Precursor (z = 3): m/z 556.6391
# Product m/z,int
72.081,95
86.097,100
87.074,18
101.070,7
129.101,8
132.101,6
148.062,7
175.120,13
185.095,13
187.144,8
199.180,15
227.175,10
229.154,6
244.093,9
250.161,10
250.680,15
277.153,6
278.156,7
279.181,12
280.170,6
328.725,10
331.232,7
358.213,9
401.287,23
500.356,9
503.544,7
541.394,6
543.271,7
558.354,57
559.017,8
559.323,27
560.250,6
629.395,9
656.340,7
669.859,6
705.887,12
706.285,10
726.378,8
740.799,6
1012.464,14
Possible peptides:
1) LLDQGQAGDNVGVLLR - 0.90
Modified residues: none; Formula: C71H122N22O24; Monoisotopic mass: 1666.9002 Da; Mass error: -2.9 ppm; Protein match: Elongation factor Tu (tufB, G4STM9); Position in protein: 267-282; Taxon: Methylotuvimicrobium alcaliphilum; Stretches of unproven order: D3-A7, G8-N10, V11-G12
Annotated peaks:
175.120,y1
401.287,y3
500.356,y4
250.680,y4^2
328.725,y6^2
227.175,b2
726.378,b7
1012.464,b10
199.180,a2
244.093,internal DQ
72.081,immonium V
86.097,immonium L/I
101.070,immonium Q

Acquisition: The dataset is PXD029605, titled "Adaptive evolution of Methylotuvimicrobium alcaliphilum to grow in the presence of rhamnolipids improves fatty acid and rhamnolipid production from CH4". The sample analysed here came from Methylotuvimicrobium alcaliphilum 20Z. Experimental condition: material: cells; medium: Pi medium with methane. Protein digestion was performed with trypsin. Mass spectrometer: 6550 iFunnel Q-TOF LC/MS.